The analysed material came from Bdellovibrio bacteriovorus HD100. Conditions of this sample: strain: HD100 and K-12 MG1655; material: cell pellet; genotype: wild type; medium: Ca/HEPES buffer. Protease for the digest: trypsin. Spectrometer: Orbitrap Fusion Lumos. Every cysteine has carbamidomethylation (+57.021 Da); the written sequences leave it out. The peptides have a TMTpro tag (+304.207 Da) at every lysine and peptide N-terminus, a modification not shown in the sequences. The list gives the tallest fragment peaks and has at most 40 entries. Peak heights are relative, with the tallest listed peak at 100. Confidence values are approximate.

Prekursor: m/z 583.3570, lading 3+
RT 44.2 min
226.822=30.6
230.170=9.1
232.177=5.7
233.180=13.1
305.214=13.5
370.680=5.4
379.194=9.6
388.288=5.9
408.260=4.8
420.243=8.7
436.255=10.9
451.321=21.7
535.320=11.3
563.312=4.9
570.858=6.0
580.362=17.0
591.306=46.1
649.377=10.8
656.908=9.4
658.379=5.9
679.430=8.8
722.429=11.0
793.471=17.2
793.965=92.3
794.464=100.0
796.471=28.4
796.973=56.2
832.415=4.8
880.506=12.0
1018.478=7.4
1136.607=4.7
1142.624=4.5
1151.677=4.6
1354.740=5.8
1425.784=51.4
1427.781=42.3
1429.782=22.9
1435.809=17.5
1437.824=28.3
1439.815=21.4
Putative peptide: MKSNVEK (very high)
Modifications: only the fixed ones | Formula: C58[13C]21H137N13[15N]6O21S | Precursor mass error: +0.5 ppm | Share of listed intensity explained: 18% | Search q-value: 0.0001 | Organism: Bdellovibrio bacteriovorus | Stretches of unproven order: none
Annotation: [(451.321, "y1"), (793.471, "y4"), (580.362, "y2"), (305.214, "intact tag"), (880.506, "y5"), (535.320, "b4 2+"), (436.255, "b1"), (649.377, "b6 2+"), (656.908, "y6 2+"), (679.430, "y3"), (408.260, "a1"), (1151.677, "b5-NH3")]